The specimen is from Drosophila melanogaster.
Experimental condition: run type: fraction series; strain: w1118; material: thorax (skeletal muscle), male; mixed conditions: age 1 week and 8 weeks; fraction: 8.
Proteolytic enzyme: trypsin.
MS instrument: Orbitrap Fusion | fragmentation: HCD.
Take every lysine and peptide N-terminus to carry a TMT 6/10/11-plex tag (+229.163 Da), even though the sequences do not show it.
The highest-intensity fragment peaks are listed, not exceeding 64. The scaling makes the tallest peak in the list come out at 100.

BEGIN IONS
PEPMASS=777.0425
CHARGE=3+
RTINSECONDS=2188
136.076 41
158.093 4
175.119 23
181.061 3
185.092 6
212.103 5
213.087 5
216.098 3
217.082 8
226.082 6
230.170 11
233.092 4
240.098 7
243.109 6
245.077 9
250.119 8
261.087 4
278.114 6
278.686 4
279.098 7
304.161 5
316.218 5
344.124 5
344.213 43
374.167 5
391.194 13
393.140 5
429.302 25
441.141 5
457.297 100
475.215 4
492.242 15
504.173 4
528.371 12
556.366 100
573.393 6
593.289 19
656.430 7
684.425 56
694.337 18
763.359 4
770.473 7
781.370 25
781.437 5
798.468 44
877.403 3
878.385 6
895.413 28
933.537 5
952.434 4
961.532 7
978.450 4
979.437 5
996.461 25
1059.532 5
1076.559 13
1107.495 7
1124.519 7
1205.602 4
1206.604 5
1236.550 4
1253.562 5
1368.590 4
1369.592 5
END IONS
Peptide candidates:
1) NLVQNYDEQTNSTTTSER	0.99
Molecular formula: C92[13C]4H154N27[15N]O39; Monoisotopic mass: 2328.1033 Da; Matched intensity: 92%; Order taken from the database: none
Ions assigned: 175.12 y1, 304.16 y2, 391.19 y3, 492.24 y4, 593.29 y5, 694.34 y6, 781.37 y7, 895.41 y8, 996.46 y9, 1124.52 y10, 1253.56 y11, 1368.59 y12, 344.21 b1, 457.30 b2, 556.37 b3, 684.43 b4, 798.47 b5, 961.53 b6, 1076.56 b7, 1205.60 b8, 158.09 y1-NH3, 374.17 y3-NH3, 475.22 y4-NH3, 763.36 y7-H2O, 877.40 y8-H2O, 878.39 y8-NH3, 978.45 y9-H2O, 979.44 y9-NH3, 1107.50 y10-NH3, 781.44 b5-NH3, 1059.53 b7-NH3, 316.22 a1, 429.30 a2, 528.37 a3, 656.43 a4, 770.47 a5, 933.54 a6, 216.10 TN internal, 217.08 SE internal, 243.11 QN internal, 245.08 DE internal, 250.12 NY-CO internal, 278.11 NY internal, 279.10 YD internal, 393.14 NYD internal, 136.08 imm. Y, 230.17 intact tag, 1206.60 b8 isotope, 1369.59 y12 isotope